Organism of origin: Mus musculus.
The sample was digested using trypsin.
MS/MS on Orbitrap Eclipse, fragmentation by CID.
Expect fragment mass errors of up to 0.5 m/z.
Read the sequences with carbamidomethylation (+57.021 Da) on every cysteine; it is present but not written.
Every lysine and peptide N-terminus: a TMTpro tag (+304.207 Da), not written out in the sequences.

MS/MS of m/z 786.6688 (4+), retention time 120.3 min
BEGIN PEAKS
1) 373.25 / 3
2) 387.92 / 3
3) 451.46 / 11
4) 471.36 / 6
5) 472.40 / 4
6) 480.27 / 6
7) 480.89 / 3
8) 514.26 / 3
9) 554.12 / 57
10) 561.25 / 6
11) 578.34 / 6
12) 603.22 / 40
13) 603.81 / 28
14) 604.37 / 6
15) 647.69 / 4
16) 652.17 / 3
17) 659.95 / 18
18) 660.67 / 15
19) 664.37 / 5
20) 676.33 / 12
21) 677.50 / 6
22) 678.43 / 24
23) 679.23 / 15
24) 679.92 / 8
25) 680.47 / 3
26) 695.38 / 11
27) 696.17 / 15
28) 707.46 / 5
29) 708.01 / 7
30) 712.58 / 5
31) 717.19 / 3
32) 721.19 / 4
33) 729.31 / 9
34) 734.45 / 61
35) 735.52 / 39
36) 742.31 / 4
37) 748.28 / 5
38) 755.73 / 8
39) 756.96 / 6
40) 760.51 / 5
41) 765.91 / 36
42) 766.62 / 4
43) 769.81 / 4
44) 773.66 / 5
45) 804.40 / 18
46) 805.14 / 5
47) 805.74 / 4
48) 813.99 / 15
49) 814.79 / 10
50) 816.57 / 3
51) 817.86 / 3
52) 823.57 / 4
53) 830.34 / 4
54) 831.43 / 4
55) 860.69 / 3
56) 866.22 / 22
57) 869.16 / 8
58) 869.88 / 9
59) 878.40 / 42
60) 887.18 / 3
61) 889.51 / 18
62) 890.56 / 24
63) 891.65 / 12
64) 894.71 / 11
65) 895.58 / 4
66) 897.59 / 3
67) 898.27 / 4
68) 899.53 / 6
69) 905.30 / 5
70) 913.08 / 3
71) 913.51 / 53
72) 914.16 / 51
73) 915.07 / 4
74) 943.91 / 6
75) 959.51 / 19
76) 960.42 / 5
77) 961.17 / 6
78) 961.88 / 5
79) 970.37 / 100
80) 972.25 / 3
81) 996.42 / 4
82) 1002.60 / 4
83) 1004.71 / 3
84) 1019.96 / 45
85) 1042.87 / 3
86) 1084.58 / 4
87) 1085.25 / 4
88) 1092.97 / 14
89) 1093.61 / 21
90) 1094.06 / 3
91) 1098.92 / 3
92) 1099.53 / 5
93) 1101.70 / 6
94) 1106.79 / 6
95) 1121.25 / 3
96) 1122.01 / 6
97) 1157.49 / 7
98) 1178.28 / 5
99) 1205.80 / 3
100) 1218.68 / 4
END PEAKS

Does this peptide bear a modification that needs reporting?
No, nothing to report.

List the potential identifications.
{"LNSDPQFVLAQNVGTTHDLLDICLR": "99%"}

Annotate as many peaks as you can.
y_4 at 561.25, b_9^2 at 659.95, y_5 at 676.33, y_5 iso1 at 677.50, y_19^3 at 729.31, b_4 at 734.45, y_21^3 at 804.40, y_14^2 at 813.99, b_13^2 at 866.22, y_15-18^2 at 869.16, y_15^2 at 878.40, b_14^2 at 894.71, y_16^2 at 913.51, b_6 at 959.51, b_6 iso1 at 960.42, y_17^2 at 970.37, y_18^2 at 1019.96, y_19^2 at 1092.97

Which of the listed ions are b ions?
b4, b6, b9, b13 and b14.

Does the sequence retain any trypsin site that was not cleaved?
The peptide contains none.

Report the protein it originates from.
Bleomycin hydrolase (Blmh, Q8R016), residues 18 to 42.

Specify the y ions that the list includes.
y4, y5, y14, y15, y16, y17, y18, y19 and y21.